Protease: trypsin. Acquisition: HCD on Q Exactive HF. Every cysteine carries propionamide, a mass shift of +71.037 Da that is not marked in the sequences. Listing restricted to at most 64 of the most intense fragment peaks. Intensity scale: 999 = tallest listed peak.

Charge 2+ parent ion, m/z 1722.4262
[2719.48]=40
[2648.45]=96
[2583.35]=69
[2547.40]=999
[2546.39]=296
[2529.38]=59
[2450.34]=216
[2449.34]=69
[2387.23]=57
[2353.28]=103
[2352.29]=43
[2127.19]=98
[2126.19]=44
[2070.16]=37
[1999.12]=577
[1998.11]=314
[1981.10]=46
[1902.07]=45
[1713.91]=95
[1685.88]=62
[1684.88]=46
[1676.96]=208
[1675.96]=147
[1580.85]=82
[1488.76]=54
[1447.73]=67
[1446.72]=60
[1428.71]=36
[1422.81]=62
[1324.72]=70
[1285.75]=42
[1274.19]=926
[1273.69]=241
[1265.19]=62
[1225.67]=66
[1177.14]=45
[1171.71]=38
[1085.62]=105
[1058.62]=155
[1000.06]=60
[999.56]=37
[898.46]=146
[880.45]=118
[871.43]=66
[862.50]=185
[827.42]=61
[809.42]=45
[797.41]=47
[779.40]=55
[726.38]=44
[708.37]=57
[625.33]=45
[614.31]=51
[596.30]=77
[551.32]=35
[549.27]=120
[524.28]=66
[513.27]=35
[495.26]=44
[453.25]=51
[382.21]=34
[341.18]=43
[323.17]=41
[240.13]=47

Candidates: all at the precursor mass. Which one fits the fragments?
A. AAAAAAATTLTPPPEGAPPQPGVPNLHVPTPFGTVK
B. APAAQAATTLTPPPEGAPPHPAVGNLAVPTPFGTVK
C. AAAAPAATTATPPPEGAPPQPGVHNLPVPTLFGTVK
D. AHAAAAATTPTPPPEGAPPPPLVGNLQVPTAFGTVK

The answer is AAAAPAATTATPPPEGAPPQPGVHNLPVPTLFGTVK, option C. b and y ions with a match: 1 for A, 2 for B, 22 for C and 1 for D.

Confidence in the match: secure, 99%
Annotation: 1999.12 y19 isotope, 1998.11 y19, 2546.39 y25, 1273.69 y25++, 1676.96 y16 isotope, 862.50 y8, 1058.62 y10, 1675.96 y16, 898.46 b11, 549.27 int(PPPEGA), 880.45 b11-H2O, 2353.28 y23 isotope, 2127.19 y21 isotope, 1713.91 prec-NH3++, 2449.34 y24, 1447.73 b17 isotope, 524.28 b7, 1422.81 y13, 1265.19 y25-NH3++, 1446.72 b17, 1000.06 y19++ isotope, 2529.38 y25-NH3, 708.37 b9-H2O, 779.40 b10-H2O, 453.25 b6, 797.41 b10, 240.13 int(AAP), 1981.10 y19-NH3, 625.33 b8, 726.38 b9, 2126.19 y21, 2352.29 y23, 341.18 int(PAAT), 1285.75 y12, 323.17 int(PPQ), 1171.71 y11, 999.56 y19++, 1428.71 b17-H2O, 513.27 int(PAATTA), 551.32 y5, 382.21 b5